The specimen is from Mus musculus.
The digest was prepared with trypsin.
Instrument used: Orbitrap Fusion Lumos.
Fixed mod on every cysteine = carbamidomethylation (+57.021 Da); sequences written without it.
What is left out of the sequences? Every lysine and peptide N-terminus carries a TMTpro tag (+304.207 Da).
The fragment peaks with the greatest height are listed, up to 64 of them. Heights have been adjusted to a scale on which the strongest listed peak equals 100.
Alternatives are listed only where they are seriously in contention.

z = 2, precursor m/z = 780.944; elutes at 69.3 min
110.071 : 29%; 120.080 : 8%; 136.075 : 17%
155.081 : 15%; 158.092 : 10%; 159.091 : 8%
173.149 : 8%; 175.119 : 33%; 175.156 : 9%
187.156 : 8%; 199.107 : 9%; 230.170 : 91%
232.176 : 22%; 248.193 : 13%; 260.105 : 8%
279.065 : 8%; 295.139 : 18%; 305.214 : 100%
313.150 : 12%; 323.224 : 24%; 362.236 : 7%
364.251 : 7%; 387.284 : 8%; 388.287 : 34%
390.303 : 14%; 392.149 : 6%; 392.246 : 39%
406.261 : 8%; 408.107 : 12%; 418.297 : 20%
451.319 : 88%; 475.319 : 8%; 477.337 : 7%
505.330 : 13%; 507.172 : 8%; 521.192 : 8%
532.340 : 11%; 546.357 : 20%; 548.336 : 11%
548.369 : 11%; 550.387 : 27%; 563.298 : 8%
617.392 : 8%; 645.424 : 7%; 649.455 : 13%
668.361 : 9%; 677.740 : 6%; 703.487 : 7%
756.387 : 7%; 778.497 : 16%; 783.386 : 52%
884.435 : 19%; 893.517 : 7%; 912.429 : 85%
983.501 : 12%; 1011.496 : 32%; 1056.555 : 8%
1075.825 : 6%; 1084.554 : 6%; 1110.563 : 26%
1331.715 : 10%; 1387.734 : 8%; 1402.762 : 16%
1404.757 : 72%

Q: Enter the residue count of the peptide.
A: Length: 8 residues.

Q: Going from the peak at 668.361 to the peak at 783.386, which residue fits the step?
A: Subtraction gives 115.025, which matches the residue mass of aspartate (D) (115.027).

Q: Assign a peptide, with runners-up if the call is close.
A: SLM(diox)DEVVK (confidence 0.90)

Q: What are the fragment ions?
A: 451.319 = y(1); 550.387 = y(2); 649.455 = y(3); 778.497 = y(4); 893.517 = y(5); 1056.555 = y(6); 392.246 = b(1); 505.330 = b(2); 668.361 = b(3); 783.386 = b(4); 912.429 = b(5); 1011.496 = b(6); 1110.563 = b(7); 364.251 = a(1); 477.337 = a(2); 884.435 = a(5); 983.501 = a(6); 392.149 = internal-LM(diox)D; 408.107 = internal-M(diox)DE; 507.172 = internal-M(diox)DEV; 521.192 = internal-LM(diox)DE; 305.214 = whole tag

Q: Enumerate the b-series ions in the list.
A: b1, b2, b3, b4, b5, b6 and b7.

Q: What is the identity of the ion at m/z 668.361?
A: The annotation at m/z 668.361 is b(3), which stands for the first 3 residues (SLM), charge 1+.

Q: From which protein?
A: Phosphoglycerate kinase 1 (Pgk1, P09411), residues 354 to 361.

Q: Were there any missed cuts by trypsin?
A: No missed sites.